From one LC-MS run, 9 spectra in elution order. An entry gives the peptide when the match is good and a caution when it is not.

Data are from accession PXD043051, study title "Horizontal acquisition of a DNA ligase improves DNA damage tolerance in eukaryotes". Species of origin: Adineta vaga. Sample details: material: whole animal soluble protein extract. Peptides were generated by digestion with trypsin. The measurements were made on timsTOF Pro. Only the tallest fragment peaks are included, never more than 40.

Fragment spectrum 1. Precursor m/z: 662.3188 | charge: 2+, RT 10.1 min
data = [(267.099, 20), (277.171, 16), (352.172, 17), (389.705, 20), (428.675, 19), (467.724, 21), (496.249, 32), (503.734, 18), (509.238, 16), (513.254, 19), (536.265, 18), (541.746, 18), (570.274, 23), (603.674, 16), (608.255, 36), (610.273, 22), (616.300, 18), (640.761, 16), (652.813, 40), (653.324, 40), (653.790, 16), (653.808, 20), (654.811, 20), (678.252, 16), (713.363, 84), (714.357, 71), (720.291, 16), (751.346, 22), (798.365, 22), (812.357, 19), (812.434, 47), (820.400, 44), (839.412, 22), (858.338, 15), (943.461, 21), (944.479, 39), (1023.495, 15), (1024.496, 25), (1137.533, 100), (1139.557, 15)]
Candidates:
- NAGHMVPTDQPR selected as M+1 (likely, 70%)
Precursor neutral mass: 1322.623 Da (M+1 peak)
Peaks accounted for: 1137.533 = y10 | 713.363 = y6 | 812.434 = y7 | 652.813 = prec-H2O²⁺ | 610.273 = b6 | 943.461 = y8 | 616.300 = y5

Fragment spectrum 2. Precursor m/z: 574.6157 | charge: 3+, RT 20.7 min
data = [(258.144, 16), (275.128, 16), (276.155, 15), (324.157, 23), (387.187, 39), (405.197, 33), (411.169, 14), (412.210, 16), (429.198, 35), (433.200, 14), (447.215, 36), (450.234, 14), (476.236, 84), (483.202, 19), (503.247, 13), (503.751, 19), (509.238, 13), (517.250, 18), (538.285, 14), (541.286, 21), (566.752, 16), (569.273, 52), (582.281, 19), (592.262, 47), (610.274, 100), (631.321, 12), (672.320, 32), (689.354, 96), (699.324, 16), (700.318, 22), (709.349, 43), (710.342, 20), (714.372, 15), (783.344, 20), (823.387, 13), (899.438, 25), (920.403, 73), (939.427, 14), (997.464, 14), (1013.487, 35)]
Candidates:
- HHATYVNN[Ammonia-loss]LNVAEEK (likely, 70%)
Precursor neutral mass: 1720.825 Da
Peaks accounted for: 610.274 = b5 | 689.354 = y6 | 476.236 = y4 | 920.403 = b8 | 592.262 = b5-H2O | 709.349 = b6 | 387.187 = y3-H2O | 447.215 = b4 | 1013.487 = y9 | 429.198 = b4-H2O | 405.197 = y3 | 672.320 = y6-NH3 | 899.438 = y8 | 582.281 = a5 | 517.250 = b9²⁺ | 258.144 = y2-H2O | 275.128 = b2 | 276.155 = y2 | 450.234 = y8²⁺ | 823.387 = b7

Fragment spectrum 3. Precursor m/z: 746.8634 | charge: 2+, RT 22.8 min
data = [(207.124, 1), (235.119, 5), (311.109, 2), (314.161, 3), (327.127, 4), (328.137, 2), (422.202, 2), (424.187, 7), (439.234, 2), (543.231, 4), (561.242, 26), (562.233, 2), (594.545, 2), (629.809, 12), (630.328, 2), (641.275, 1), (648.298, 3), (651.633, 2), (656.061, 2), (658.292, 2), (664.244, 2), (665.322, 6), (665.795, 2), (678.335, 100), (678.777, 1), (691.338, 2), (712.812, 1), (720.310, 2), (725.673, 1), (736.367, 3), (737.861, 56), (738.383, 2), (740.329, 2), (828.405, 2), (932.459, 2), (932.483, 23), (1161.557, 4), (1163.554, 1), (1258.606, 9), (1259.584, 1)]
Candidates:
- HPPNDPVAPETYR (likely, 75%)
Precursor neutral mass: 1491.712 Da
Peaks accounted for: 678.335 = y12²⁺ | 737.861 = prec-H2O²⁺ | 561.242 = b5 | 932.483 = y8 | 629.809 = y11²⁺ | 1258.606 = y11 | 665.322 = y5 | 235.119 = b2 | 1161.557 = y10 | 543.231 = b5-H2O | 314.161 = b3-H2O | 736.367 = y6 | 648.298 = y5-NH3 | 828.405 = b8 | 740.329 = b7-NH3 | 439.234 = y3 | 422.202 = y3-NH3 | 658.292 = b6 | 641.275 = b6-NH3 | 207.124 = a2

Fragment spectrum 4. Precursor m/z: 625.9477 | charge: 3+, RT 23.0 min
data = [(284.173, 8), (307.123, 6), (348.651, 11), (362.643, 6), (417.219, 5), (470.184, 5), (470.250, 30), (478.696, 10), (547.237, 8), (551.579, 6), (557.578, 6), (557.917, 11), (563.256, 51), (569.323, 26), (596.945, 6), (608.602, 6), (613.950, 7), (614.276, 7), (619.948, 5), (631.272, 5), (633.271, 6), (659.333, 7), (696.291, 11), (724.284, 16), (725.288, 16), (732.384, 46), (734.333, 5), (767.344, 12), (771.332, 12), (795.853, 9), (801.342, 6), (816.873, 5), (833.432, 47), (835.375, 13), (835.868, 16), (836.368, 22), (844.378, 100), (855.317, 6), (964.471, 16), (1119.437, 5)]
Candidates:
- STPGHTNGC[Propionamide]M[Oxidation]SFVWHK (unlikely, 35%)
Precursor neutral mass: 1874.821 Da
Peaks accounted for: 844.378 = y14²⁺ | 563.256 = b6-H2O | 470.250 = y3 | 569.323 = y4 | 836.368 = y14-NH3²⁺ iso1 | 835.868 = y14-NH3²⁺ | 835.375 = y14-H2O²⁺ | 767.344 = y12²⁺ | 795.853 = y13²⁺ | 284.173 = y2 | 734.333 = b8-H2O | 619.948 = prec-H2O³⁺

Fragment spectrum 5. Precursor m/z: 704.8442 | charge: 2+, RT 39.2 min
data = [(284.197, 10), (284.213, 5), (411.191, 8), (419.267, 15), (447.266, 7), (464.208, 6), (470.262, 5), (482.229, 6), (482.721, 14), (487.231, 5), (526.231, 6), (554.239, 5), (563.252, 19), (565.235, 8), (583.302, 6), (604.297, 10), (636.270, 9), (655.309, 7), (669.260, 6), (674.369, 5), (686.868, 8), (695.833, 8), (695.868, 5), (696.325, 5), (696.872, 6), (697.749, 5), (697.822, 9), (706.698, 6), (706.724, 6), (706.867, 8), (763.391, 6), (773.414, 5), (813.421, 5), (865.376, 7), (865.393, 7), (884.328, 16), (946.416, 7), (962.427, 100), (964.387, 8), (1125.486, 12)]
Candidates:
- LGLYPTQAEC[Carbamidomethyl]EK (possible, 40%)
- LGIYPTQAEC[Carbamidomethyl]EK (possible, 40%)
Precursor neutral mass: 1407.674 Da
Peaks accounted for for the leading candidate: 962.427 = y8 | 563.252 = y9²⁺ | 419.267 = a4 | 1125.486 = y9 | 284.197 = b3 | 636.270 = y5 | 565.235 = y4 | 695.833 = prec-H2O²⁺ | 865.376 = y7 | 447.266 = b4 | 696.325 = prec-NH3²⁺ | 554.239 = y9-H2O²⁺ | 773.414 = b7

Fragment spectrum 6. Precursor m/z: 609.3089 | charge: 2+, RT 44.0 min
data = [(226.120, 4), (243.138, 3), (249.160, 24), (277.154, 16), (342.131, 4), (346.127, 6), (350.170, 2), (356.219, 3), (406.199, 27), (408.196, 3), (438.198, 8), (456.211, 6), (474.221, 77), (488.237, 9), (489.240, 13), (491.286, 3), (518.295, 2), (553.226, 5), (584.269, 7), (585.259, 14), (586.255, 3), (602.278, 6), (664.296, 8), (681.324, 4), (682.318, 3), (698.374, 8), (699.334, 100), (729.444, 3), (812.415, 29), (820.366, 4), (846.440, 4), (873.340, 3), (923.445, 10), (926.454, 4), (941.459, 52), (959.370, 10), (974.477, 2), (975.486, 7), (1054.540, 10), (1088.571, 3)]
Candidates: unassigned
Precursor neutral mass: 1216.603 Da

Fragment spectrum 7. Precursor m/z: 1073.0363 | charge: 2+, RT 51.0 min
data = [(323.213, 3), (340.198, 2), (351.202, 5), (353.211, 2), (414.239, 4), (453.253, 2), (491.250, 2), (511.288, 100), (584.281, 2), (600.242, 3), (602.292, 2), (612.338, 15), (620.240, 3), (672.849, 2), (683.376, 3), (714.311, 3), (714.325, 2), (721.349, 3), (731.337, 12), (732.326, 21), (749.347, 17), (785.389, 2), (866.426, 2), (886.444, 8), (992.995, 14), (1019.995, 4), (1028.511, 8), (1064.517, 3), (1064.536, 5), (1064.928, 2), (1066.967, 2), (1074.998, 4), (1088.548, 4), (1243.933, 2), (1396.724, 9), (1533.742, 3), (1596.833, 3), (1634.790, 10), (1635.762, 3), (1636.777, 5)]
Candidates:
- FGNTESLPNKPNYATPPGVAA (probable, 90%)
Chemical formula: C96H145N25O31 | Precursor neutral mass: 2144.058 Da | Termini: one end was not made by the enzyme | Stretches of unproven order: F1-E5, S6-L7, P8-K10, P11-Y13, P17-V19
Peaks accounted for: 511.288 = y6 | 732.326 = b7-NH3 | 749.347 = b7 | 612.338 = y7 | 992.995 = b19²⁺ | 731.337 = b7-H2O | 1634.790 = b15 | 1396.724 = y14 | 1028.511 = b20²⁺ | 351.202 = internal-PPGV | 414.239 = y5 | 1019.995 = b20-NH3²⁺ | 1088.548 = b10 | 683.376 = y8 | 1064.517 = prec-NH3²⁺ | 1533.742 = b14 | 721.349 = a7 | 1596.833 = y16 | 340.198 = internal-PNK | 866.426 = b16²⁺

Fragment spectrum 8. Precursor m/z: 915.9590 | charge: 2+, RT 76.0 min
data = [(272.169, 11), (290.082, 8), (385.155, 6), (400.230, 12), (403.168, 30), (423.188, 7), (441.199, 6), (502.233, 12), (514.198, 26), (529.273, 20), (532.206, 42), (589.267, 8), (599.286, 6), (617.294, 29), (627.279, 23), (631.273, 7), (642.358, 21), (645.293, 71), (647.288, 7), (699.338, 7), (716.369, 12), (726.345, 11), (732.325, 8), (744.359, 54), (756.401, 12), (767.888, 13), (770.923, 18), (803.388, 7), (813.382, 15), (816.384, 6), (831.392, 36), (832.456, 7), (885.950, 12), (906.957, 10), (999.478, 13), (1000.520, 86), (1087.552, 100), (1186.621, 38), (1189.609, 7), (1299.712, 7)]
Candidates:
- ELC[Propionamide]DLVSPFNIEQPR (likely, 70%)
Precursor neutral mass: 1829.903 Da
Peaks accounted for: 1087.552 = y9 | 1000.520 = y8 | 645.293 = b5 | 744.359 = b6 | 532.206 = b4 | 1186.621 = y10 | 831.392 = b7 | 403.168 = internal-LC[Propionamide]D | 617.294 = a5 | 514.198 = b4-H2O | 627.279 = b5-H2O | 642.358 = y5 | 529.273 = y4 | 813.382 = b7-H2O | 756.401 = y6 | 716.369 = a6 | 400.230 = y3 | 502.233 = internal-C[Propionamide]DLV | 726.345 = b6-H2O | 272.169 = y2 | 906.957 = prec-H2O²⁺ | 290.082 = internal-C[Propionamide]D | 1299.712 = y11

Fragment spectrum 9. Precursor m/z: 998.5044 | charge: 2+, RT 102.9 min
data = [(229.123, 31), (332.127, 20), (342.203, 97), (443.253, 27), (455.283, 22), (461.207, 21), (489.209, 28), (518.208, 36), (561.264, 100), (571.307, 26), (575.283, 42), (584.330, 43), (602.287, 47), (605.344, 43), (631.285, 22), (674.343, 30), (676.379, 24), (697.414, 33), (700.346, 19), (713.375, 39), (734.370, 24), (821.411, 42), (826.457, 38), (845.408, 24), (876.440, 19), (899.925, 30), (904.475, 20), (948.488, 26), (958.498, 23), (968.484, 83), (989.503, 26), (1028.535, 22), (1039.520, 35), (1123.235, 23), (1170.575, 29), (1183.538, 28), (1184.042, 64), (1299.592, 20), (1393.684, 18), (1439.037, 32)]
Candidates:
- LLDIELEMAFFIGGQGN[Deamidated]K (likely, 70%)
- LLDIELEMAFFIGGQ[Deamidated]GNK (unlikely, 25%)
Precursor neutral mass: 1994.994 Da
Peaks accounted for for the leading candidate: 561.264 = y6 | 342.203 = b3 | 968.484 = y9 | 584.330 = b5 | 821.411 = y8 | 826.457 = b7 | 1039.520 = y10 | 697.414 = b6 | 674.343 = y7 | 989.503 = prec-H2O²⁺ | 1028.535 = b9 | 455.283 = b4 | 332.127 = internal-EMA | 1299.592 = y12